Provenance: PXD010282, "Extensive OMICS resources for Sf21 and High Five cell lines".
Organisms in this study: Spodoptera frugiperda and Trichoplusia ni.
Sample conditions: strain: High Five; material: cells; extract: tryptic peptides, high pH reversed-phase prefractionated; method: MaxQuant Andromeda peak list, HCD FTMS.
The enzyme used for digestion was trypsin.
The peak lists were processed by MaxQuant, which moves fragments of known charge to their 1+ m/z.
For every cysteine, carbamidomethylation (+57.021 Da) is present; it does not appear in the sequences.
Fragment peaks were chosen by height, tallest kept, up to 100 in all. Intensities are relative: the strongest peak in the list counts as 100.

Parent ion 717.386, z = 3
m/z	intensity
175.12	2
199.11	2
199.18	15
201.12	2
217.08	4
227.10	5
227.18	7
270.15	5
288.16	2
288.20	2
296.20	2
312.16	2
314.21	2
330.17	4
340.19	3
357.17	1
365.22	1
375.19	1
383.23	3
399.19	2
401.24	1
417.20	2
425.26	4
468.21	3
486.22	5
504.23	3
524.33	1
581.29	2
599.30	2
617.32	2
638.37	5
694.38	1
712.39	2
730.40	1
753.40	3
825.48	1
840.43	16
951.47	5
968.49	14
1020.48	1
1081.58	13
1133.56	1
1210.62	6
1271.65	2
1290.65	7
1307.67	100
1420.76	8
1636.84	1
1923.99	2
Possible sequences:
  LLSSLSEIPELQSDNVHIR [99%]
PTMs: none | Elemental formula: C93H156N26O32 | Monoisotopic mass: 2149.1379 Da | Backbone bonds with an ion: 16 of 18 | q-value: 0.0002 | Observed mass: 2149.136 Da
Fragment matches: 175.12 = y1, 288.20 = y2, 425.26 = y3, 524.33 = y4, 638.37 = y5, 753.40 = y6, 840.43 = y7, 968.49 = y8, 1081.58 = y9, 1210.62 = y10, 1307.67 = y11, 1420.76 = y12, 1636.84 = y14, 1923.99 = y17, 227.18 = b2, 314.21 = b3, 401.24 = b4, 730.40 = b7, 951.47 = y8-NH3, 1290.65 = y11-NH3, 296.20 = b3-H2O, 383.23 = b4-H2O, 712.39 = b7-H2O, 825.48 = b8-H2O, 199.18 = a2, 199.11 = PE-CO internal, 201.12 = LS internal, 217.08 = SE internal, 227.10 = PE internal, 270.15 = LSS-H2O internal, 288.16 = LSS internal, 312.16 = LSE-H2O internal, 330.17 = LSE internal, 340.19 = EIP internal, 375.19 = SSLS internal, 417.20 = SLSE internal